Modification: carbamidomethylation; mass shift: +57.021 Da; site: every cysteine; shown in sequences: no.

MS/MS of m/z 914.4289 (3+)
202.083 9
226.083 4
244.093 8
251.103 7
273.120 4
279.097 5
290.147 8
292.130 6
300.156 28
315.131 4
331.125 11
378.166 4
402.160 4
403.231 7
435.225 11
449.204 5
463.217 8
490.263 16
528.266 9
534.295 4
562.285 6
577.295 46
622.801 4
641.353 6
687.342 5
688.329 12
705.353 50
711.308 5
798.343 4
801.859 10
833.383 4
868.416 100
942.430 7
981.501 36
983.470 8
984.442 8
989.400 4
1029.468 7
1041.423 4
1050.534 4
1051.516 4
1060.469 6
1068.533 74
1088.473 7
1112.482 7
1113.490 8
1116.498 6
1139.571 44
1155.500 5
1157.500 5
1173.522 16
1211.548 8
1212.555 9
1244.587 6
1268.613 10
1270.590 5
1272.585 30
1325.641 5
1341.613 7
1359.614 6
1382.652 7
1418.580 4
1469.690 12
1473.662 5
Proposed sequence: ALDYVQDHSSGVSNEASLYQSSIDR (0.99)
Precursor neutral mass: 2740.265 Da
Interpreted peaks:
m/z 202.083: int(SN)
m/z 244.093: int(QD)
m/z 251.103: int(DY-CO)
m/z 273.120: y2-NH3+
m/z 279.097: int(DY)
m/z 290.147: y2+
m/z 292.130: int(YQ)
m/z 300.156: b3+
m/z 315.131: int(NEA)
m/z 331.125: int(SNE)
m/z 378.166: int(DYV)
m/z 402.160: int(SNEA)
m/z 403.231: y3+
m/z 435.225: a4+
m/z 463.217: b4+
m/z 490.263: y4+
m/z 534.295: a5+
m/z 562.285: b5+
m/z 577.295: y5+
m/z 687.342: y6-H2O+
m/z 688.329: y6-NH3+
m/z 705.353: y6+
m/z 801.859: b15++
m/z 868.416: y7+
m/z 942.430: b8+
m/z 981.501: y8+
m/z 1029.468: b9+
m/z 1051.516: y9-NH3+
m/z 1068.533: y9+
m/z 1116.498: b10+
m/z 1139.571: y10+
m/z 1155.500: b11-H2O+
m/z 1173.522: b11+
m/z 1212.555: y22-H2O++
m/z 1244.587: a12+
m/z 1268.613: y11+
m/z 1272.585: b12+
m/z 1341.613: b13-H2O+
m/z 1359.614: b13+
m/z 1382.652: y12+
m/z 1469.690: y13+
m/z 1473.662: b14+

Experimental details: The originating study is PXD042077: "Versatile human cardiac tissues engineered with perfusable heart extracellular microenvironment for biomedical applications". Organism: Sus scrofa domesticus. Experimental condition: material: decellularized heart extracellular matrix hydrogel. The digest was prepared with trypsin. The peptide ions were fragmented by HCD; the mass spectrometer was Q Exactive HF.